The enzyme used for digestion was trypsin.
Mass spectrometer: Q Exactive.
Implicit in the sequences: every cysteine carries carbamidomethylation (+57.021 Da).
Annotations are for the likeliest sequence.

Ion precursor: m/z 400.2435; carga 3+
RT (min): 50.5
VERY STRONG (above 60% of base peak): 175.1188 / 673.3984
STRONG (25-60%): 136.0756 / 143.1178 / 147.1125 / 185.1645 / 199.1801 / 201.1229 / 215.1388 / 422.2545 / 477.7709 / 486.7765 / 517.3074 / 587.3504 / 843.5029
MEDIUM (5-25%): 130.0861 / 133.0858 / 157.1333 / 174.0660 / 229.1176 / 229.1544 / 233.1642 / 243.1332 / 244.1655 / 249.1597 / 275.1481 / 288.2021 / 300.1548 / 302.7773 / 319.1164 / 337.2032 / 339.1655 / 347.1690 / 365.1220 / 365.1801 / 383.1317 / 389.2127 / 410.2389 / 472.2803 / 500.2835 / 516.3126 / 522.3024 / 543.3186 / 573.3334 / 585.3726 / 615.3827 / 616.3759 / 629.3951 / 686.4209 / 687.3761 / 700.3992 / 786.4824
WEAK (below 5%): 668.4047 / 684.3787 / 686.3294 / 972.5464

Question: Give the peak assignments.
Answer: y1 = 175.1188; y3 = 389.2127; y4 = 517.3074; y5 = 616.3759; y6 = 673.3984; y6++ = 337.2032; y7 = 786.4824; y8 = 843.5029; y8++ = 422.2545; y9 = 972.5464; y9++ = 486.7765; y10++ = 543.3186; y4-NH3 = 500.2835; y9-H2O++ = 477.7709; a2 = 199.1801; int LE-CO = 215.1388; int LE = 243.1332; int LEG = 300.1548

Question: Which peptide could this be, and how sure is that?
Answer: ILEGLGVKVDR
ID confidence: confident, 99%
Competing matches: none